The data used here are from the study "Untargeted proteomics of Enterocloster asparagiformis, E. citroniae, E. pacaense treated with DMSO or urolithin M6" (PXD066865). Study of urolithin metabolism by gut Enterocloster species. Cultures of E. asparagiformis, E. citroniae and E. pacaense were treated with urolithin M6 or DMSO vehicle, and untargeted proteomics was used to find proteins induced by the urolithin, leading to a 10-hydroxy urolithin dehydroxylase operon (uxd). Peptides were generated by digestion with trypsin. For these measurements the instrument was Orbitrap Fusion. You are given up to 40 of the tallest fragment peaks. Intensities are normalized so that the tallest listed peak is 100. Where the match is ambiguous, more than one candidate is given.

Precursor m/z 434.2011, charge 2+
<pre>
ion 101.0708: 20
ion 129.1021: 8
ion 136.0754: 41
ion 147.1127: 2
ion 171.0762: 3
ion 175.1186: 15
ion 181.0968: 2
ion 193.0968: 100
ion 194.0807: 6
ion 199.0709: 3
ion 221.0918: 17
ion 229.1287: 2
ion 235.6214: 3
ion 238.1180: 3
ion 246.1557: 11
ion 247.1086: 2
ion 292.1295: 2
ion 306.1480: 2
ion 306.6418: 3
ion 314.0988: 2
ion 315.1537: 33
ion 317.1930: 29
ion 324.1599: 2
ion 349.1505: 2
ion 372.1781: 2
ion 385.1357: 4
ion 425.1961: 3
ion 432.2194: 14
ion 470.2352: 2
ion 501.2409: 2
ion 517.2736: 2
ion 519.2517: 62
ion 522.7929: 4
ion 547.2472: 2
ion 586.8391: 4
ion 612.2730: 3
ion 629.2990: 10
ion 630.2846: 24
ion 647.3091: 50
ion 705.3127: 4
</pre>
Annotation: immonium Q 101.0708 | immonium Y 136.0754 | y1 175.1186 | a2 193.0968 | b2 221.0918 | y2-17 229.1287 | y2 246.1557 | YQ internal 292.1295 | y6-18^2+ 315.1537 | y3 317.1930 | y6^2+ 324.1599 | b3 349.1505 | prec-18^2+ 425.1961 | y4 432.2194 | y5-18 501.2409 | y5 519.2517 | y6-18 629.2990 | y6-17 630.2846 | y6 647.3091
ID: GYQSDAAR 99%
Chemical formula: C35H54N12O14
Explained intensity: 87%
Cleavages seen: 6 of 7
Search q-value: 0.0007